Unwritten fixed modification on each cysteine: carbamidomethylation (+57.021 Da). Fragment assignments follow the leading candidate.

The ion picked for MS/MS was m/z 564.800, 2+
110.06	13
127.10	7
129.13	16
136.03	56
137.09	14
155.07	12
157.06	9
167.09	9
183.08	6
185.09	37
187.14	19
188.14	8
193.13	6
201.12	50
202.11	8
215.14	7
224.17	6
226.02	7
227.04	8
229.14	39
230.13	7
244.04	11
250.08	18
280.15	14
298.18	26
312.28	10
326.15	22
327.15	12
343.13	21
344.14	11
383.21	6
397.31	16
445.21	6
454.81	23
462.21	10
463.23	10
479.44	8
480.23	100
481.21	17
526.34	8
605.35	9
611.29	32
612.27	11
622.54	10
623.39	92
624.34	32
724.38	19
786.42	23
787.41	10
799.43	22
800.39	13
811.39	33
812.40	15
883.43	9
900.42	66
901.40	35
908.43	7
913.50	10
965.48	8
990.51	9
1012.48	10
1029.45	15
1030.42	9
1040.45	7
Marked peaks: y1 185.09 | y2 298.18 | y3 397.31 | y4 526.34 | y5 623.39 | y5^2 312.28 | y6 786.42 | y7 900.42 | y8 1029.45 | b2 229.14 | b3 343.13 | y1-H2O 167.09 | y2-H2O 280.15 | y5-H2O 605.35 | y7-NH3 883.43 | y8-NH3 1012.48 | b3-NH3 326.15 | a2 201.12 | imm(Y) 136.03 | y5+i 624.34 | y6+i 787.41 | y7+i 901.40 | y8+i 1030.42
Leading candidate: VENYPEVIR(+10) (prob. 99%)
Modifications: a heavy SILAC label on R9 | Cleavages seen: 8 of 8 | Protein: Exportin-7 (XPO7, Q9UIA9) | Protein positions: 349-357 | Species: Homo sapiens | Measured neutral mass: 1127.585 Da | Residues the ladder does not order: none

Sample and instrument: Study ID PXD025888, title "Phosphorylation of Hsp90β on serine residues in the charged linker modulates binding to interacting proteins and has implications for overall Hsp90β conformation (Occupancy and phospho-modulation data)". organism=Homo sapiens. Instrument | Orbitrap Fusion. Fragments were measured at unit resolution, so match them within 0.5 m/z.